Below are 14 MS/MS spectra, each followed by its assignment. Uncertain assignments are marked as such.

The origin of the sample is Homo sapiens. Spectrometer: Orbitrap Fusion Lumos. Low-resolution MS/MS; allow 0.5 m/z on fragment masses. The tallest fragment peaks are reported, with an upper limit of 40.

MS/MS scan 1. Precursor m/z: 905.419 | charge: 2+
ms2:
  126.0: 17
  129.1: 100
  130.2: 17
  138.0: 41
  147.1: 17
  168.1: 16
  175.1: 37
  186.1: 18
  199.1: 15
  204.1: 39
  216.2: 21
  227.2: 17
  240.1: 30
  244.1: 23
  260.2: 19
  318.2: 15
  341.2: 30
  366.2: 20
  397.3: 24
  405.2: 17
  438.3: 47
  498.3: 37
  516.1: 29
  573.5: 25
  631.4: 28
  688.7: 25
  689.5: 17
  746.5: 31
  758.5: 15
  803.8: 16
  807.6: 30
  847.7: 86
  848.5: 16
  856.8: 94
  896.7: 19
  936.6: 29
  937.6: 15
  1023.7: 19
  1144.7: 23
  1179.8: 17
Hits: {"SDDSKSS[Phospho]SPELVTHLK": "weak", "SDDSKS[Phospho]SSPELVTHLK": "very weak", "SDDSKSSS[Phospho]PELVTHLK": "very weak"}
Identified fragments, taking the likeliest candidate: 147.1 -> y1+ | 260.2 -> y2+ | 397.3 -> y3+ | 498.3 -> y4+ | 936.6 -> y8+ | 1023.7 -> y9+ | 318.2 -> b3+ | 405.2 -> b4+ | 129.1 -> y1-H2O+ | 1179.8 -> y11-H3PO4+ | 186.1 -> b2-NH3+ | 516.1 -> b5-NH3+ | 689.5 -> b7-H3PO4+ | 175.1 -> a2+ | 856.8 -> p-H3PO4++ | 896.7 -> p-H2O++ | 937.6 -> y8+ isotope

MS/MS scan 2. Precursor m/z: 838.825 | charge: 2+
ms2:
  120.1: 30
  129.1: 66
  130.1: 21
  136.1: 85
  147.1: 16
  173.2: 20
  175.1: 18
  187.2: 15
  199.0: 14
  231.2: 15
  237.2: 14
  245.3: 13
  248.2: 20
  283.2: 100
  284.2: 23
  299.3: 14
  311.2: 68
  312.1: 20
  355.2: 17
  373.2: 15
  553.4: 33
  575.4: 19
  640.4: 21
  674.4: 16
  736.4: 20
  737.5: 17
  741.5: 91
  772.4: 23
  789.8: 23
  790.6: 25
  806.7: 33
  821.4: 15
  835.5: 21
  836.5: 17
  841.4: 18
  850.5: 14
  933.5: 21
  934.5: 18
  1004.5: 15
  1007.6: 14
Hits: {"FYYTAGS[Phospho]S[Phospho]SPTHAK": "weak", "FYYTAGSS[Phospho]S[Phospho]PTHAK": "very weak", "FYYTAGS[Phospho]SS[Phospho]PTHAK": "very weak"}
Identified fragments, taking the likeliest candidate: 147.1 -> y1+ | 355.2 -> y3+ | 553.4 -> y5+ | 640.4 -> y6+ | 311.2 -> b2+ | 575.4 -> b4+ | 129.1 -> y1-H2O+ | 933.5 -> y9-H3PO4+ | 1004.5 -> y10-H3PO4+ | 772.4 -> b7-H3PO4+ | 283.2 -> a2+ | 136.1 -> imm. Y

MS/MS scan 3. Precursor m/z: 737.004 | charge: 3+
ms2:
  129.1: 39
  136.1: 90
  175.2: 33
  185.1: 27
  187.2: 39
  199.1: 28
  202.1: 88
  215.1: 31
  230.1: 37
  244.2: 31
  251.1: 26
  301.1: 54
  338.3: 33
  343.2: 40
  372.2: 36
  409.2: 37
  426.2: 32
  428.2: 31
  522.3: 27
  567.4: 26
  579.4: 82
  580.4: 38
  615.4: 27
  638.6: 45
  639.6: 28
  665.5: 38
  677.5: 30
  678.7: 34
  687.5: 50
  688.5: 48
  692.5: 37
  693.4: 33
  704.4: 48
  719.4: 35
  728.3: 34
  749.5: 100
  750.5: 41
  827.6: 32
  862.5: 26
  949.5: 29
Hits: {"SNVASSAAC[Carbamidomethyl]SSAS[Phospho]SLGLGLAYR": "very weak", "SNVASSAAC[Carbamidomethyl]SS[Phospho]ASSLGLGLAYR": "very weak", "SNVASSAAC[Carbamidomethyl]S[Phospho]SASSLGLGLAYR": "very weak", "SNVASS[Phospho]AAC[Carbamidomethyl]SSASSLGLGLAYR": "very weak"}
Identified fragments, taking the likeliest candidate: 175.2 -> y1+ | 338.3 -> y2+ | 409.2 -> y3+ | 522.3 -> y4+ | 579.4 -> y5+ | 692.5 -> y6+ | 749.5 -> y7+ | 862.5 -> y8+ | 949.5 -> y9+ | 202.1 -> b2+ | 301.1 -> b3+ | 372.2 -> b4+ | 185.1 -> b2-NH3+ | 665.5 -> b14-H2O++ | 704.4 -> p-H3PO4+++ | 136.1 -> imm. Y | 580.4 -> y5+ isotope | 750.5 -> y7+ isotope

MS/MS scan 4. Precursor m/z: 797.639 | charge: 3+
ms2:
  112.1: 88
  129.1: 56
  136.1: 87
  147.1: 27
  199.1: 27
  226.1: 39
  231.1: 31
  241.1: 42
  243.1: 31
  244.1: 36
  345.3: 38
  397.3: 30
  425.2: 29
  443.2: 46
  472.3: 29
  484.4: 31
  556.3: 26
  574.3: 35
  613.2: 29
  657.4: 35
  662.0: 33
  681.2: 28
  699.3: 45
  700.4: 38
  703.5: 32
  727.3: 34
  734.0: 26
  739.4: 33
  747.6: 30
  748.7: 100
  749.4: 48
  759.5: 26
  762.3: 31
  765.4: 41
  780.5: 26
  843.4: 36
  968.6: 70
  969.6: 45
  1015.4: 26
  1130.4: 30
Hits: unknown

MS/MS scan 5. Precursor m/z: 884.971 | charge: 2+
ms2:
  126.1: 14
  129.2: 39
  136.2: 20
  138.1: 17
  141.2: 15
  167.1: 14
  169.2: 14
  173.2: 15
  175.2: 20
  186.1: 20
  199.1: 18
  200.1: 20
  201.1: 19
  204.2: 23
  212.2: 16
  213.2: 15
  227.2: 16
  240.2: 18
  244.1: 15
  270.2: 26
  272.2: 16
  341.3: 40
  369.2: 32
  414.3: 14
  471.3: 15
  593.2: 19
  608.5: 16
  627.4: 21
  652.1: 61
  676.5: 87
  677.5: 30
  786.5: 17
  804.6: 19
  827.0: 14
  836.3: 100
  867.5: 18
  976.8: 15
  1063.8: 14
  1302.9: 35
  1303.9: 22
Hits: {"SLS[Phospho]VPAASTAKPPPLPR": "moderate", "S[Phospho]LSVPAASTAKPPPLPR": "very weak"}
Identified fragments, taking the likeliest candidate: 175.2 -> y1+ | 272.2 -> y2+ | 676.5 -> y6+ | 804.6 -> y7+ | 976.8 -> y9+ | 1063.8 -> y10+ | 1302.9 -> y13+ | 652.1 -> y13++ | 270.2 -> b3-H3PO4+ | 369.2 -> b4-H3PO4+ | 608.5 -> b7-H3PO4+ | 867.5 -> b10-H3PO4+ | 173.2 -> a2+ | 836.3 -> p-H3PO4++ | 677.5 -> y6+ isotope | 1303.9 -> y13+ isotope

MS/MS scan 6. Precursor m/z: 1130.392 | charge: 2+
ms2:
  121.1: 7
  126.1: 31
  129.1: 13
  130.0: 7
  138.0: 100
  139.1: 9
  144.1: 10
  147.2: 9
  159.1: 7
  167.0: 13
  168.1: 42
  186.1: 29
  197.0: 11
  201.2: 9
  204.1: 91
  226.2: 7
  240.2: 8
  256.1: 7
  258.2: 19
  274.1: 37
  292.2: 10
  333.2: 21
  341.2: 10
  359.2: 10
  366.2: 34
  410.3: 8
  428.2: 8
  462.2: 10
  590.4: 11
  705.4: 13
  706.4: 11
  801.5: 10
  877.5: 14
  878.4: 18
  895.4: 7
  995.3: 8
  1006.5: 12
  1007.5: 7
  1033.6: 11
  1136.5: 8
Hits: {"TGVTSTS[Phospho]DS[Phospho]EEEGDDQEGEK": "very weak", "TGVTS[Phospho]TSDS[Phospho]EEEGDDQEGEK": "very weak", "TGVTST[Phospho]SDS[Phospho]EEEGDDQEGEK": "very weak", "TGVTS[Phospho]TS[Phospho]DSEEEGDDQEGEK": "very weak"}
Identified fragments, taking the likeliest candidate: 147.2 -> y1+ | 333.2 -> y3+ | 462.2 -> y4+ | 590.4 -> y5+ | 705.4 -> y6+ | 877.5 -> y8+ | 1006.5 -> y9+ | 159.1 -> b2+ | 258.2 -> b3+ | 359.2 -> b4+ | 129.1 -> y1-H2O+ | 240.2 -> b3-H2O+ | 341.2 -> b4-H2O+ | 428.2 -> b5-H2O+ | 1007.5 -> y9+ isotope

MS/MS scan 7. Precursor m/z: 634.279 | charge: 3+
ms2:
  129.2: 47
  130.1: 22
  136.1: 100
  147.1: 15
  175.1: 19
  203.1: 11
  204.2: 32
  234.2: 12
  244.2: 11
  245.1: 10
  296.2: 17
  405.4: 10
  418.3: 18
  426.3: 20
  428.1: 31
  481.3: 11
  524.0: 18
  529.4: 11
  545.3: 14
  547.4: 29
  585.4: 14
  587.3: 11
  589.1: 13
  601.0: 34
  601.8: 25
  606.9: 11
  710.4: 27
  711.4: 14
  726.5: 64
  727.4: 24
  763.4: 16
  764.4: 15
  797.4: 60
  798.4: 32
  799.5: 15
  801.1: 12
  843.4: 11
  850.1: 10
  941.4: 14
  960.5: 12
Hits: unidentified

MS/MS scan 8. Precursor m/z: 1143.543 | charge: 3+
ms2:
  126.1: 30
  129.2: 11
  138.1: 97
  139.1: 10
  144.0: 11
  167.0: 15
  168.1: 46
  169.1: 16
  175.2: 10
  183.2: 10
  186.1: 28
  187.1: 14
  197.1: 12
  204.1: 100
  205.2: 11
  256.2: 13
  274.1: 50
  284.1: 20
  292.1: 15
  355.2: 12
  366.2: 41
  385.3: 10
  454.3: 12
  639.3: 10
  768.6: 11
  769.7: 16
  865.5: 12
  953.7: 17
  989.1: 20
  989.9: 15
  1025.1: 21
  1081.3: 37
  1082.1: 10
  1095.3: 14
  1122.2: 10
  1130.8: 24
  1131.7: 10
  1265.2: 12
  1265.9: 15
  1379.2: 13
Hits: unknown

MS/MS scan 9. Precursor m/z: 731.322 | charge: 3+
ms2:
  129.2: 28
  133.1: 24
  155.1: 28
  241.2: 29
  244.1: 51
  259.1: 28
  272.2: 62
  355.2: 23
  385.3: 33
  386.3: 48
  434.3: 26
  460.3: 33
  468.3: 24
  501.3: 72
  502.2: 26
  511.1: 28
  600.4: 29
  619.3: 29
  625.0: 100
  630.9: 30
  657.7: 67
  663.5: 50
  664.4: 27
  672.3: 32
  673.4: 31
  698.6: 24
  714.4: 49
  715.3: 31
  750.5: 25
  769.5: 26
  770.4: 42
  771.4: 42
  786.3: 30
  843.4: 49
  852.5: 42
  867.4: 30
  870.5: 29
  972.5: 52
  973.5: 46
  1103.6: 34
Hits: not identified

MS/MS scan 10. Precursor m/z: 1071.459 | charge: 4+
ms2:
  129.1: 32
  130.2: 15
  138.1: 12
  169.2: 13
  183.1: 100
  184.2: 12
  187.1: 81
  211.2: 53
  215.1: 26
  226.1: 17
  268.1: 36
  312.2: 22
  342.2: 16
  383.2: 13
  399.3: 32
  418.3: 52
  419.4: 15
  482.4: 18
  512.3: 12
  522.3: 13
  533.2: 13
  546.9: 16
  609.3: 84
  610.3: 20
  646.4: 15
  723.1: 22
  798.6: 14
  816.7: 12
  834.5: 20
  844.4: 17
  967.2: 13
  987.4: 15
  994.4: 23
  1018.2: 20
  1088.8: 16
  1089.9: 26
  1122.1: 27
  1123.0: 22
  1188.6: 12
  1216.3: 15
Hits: unidentified

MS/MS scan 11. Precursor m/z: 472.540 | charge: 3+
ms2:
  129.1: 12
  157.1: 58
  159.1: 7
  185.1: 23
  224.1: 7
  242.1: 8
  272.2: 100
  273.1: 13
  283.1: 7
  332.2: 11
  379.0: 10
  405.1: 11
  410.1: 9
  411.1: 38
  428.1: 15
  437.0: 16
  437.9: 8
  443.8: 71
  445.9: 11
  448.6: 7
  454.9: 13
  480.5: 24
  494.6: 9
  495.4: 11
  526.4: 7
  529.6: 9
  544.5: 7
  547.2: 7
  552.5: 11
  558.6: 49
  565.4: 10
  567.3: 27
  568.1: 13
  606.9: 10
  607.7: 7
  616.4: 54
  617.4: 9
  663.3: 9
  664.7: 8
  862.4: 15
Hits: {"SPGSVSTHHSS[Phospho]PR": "moderate", "SPGSVSTHHS[Phospho]SPR": "very weak"}
Identified fragments, taking the likeliest candidate: 272.2 -> y2+ | 526.4 -> y4+ | 663.3 -> y5+ | 332.2 -> y5++ | 494.6 -> y8++ | 544.5 -> y9++ | 664.7 -> y12++ | 443.8 -> y12+++ | 185.1 -> b2+ | 242.1 -> b3+ | 565.4 -> y5-H3PO4+ | 283.1 -> y5-H3PO4++ | 567.3 -> y11-H3PO4++ | 224.1 -> b3-H2O+ | 410.1 -> b5-H2O+ | 437.0 -> b9-H2O++ | 480.5 -> b10-H2O++ | 157.1 -> a2+ or y1-H2O+ | 411.1 -> y11+++ or y12-H3PO4+++ | 428.1 -> b5+ or y4-H3PO4+ | 445.9 -> b9++ or y8-H3PO4++ | 616.4 -> y11++ or b7+

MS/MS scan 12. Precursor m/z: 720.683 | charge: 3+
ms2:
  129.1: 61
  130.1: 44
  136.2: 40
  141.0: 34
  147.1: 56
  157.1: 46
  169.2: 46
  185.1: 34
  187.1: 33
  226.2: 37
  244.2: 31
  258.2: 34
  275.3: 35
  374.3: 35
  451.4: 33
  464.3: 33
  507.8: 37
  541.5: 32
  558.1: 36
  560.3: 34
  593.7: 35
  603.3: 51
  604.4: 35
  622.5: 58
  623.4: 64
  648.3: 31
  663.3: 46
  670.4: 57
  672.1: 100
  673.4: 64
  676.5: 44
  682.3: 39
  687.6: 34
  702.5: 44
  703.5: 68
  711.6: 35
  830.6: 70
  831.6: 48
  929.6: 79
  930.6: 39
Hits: {"KPTEFIGGVTSTSQS[Phospho]WVQK": "weak", "KPTEFIGGVTSTS[Phospho]QSWVQK": "very weak", "KPTEFIGGVTS[Phospho]TSQSWVQK": "very weak", "KPTEFIGGVTST[Phospho]SQSWVQK": "very weak"}
Identified fragments, taking the likeliest candidate: 147.1 -> y1+ | 275.3 -> y2+ | 374.3 -> y3+ | 560.3 -> y4+ | 226.2 -> b2+ | 603.3 -> b5+ | 830.6 -> b8+ | 929.6 -> b9+ | 831.6 -> b8+ isotope | 930.6 -> b9+ isotope

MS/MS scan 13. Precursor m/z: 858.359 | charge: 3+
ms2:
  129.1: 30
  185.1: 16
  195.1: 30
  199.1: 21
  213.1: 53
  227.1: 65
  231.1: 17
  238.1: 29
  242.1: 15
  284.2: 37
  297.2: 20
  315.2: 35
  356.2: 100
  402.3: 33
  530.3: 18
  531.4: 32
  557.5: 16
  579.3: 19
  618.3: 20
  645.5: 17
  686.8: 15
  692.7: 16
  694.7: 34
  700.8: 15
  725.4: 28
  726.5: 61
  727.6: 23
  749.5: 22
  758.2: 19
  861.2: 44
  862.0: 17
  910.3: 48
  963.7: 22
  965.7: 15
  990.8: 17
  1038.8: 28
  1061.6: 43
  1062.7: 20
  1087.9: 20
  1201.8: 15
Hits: no confident match

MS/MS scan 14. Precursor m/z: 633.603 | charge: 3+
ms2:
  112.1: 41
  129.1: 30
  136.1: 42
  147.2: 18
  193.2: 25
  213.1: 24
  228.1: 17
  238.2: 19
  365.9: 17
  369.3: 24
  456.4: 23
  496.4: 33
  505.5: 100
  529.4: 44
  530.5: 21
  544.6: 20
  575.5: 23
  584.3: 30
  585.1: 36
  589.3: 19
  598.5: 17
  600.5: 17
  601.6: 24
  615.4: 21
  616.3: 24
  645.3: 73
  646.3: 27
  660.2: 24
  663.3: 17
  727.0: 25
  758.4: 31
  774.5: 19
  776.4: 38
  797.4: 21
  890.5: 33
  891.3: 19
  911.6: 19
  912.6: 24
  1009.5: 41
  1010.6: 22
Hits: {"SHSS[Phospho]PSLNPDTS[Phospho]PITAK": "very weak", "S[Phospho]HSSPSLNPDTS[Phospho]PITAK": "very weak", "S[Phospho]HSSPSLNPDT[Phospho]SPITAK": "very weak", "SHSS[Phospho]PSLNPDT[Phospho]SPITAK": "very weak"}
Identified fragments, taking the likeliest candidate: 147.2 -> y1+ | 529.4 -> y5+ | 797.4 -> y7+ | 912.6 -> y8+ | 1009.5 -> y9+ | 505.5 -> y9++ | 663.3 -> b6+ | 776.4 -> b7+ | 890.5 -> b8+ | 129.1 -> y1-H2O+ | 598.5 -> y6-H3PO4+ | 911.6 -> y9-H3PO4+ | 456.4 -> y9-H3PO4++ | 496.4 -> y9-H2O++ | 645.3 -> b6-H2O+ | 758.4 -> b7-H2O+ | 646.3 -> b6-H2O+ isotope | 891.3 -> b8+ isotope | 1010.6 -> y9+ isotope